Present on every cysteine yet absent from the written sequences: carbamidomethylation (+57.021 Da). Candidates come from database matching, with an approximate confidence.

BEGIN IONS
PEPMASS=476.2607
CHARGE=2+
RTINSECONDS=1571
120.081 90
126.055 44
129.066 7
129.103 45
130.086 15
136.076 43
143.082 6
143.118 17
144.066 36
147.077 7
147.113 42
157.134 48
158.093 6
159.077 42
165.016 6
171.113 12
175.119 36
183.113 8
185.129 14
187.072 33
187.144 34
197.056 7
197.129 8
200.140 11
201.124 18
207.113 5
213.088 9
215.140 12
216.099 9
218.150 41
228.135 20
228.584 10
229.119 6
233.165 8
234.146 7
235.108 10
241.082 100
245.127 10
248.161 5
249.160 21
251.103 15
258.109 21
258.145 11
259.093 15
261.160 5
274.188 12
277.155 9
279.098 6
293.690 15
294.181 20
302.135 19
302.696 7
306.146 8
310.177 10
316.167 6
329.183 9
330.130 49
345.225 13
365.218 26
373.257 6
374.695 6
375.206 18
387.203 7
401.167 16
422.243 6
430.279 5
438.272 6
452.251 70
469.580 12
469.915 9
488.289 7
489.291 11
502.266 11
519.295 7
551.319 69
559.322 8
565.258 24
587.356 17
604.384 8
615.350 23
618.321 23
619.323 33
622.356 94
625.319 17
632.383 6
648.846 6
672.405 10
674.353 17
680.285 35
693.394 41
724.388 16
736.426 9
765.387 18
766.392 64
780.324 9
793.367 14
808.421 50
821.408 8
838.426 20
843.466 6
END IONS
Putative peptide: LNVSDLYK
Conf.: probable, 90%
Mods: none | Molecular formula: C43H70N10O14 | Theoretical neutral mass: 950.5073 Da | Explained intensity: 12% | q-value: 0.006 | Protein match: Meiosis regulator and mRNA stability factor 1 (MARF1, Q9Y4F3) | Location: 912-919 | Organism: Homo sapiens | Neutral mass: 950.507 Da | Order taken from the database: S4-L6
Peak identities: 129.10 = y1-H2O, 130.09 = y1-NH3, 136.08 = Y immonium, 147.11 = y1, 200.14 = a2, 228.14 = b2, 310.18 = y2, 625.32 = y5, 724.39 = y6, 821.41 = y7-NH3, 838.43 = y7

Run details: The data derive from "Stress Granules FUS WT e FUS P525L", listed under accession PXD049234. Taxonomy: Homo sapiens. Sample conditions: material: stress granule immunoprecipitate; genotype: FUS P525L; treatment: anti-GFP pull-down (GFP-G3BP1); stress: sodium arsenite 0.5 mM. Digested with trypsin. Peptides were fragmented with HCD and the spectra were recorded on Orbitrap Exploris 480.